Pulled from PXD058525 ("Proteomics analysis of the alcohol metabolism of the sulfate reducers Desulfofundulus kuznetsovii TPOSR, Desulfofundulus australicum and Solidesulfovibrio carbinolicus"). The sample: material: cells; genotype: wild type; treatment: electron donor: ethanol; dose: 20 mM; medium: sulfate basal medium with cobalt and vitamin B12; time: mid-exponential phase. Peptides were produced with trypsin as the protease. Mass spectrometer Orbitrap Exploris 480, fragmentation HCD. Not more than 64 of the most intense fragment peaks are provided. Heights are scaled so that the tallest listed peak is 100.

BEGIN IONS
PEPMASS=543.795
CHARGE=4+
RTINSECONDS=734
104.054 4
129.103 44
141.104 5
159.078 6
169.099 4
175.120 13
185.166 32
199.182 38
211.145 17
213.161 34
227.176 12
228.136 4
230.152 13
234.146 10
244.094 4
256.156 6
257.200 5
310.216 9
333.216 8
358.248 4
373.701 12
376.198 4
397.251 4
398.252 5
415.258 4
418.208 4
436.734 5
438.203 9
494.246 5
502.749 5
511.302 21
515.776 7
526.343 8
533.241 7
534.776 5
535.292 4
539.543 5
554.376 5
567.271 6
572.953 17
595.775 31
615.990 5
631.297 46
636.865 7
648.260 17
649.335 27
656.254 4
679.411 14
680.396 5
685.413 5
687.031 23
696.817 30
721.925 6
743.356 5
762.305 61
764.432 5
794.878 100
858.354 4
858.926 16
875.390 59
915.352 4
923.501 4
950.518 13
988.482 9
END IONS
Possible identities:
- ILTKKPVMAGEEEVRDNSR	high
Mods: none
Calculated mass: 2171.1369 Da
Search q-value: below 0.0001
Precursor neutral mass: 2171.151 Da
Stretches of unproven order: T3-K4, P6-V7, V14-D16, N17-S18
Peak annotations: 104.05 immonium M, 175.12 y1, 199.18 a2, 227.18 b2, 230.15 int. TK, 257.20 int. KK, 310.22 b3-H2O, 358.25 int. TKK, 373.70 y6++, 376.20 y3, 502.75 y8++, 539.54 p-NH3++++, 567.27 y9++, 572.95 y15+++, 595.78 y10++, 631.30 y11++, 649.34 y17+++, 687.03 y18+++, 696.82 y12++, 794.88 y14++, 858.93 y15++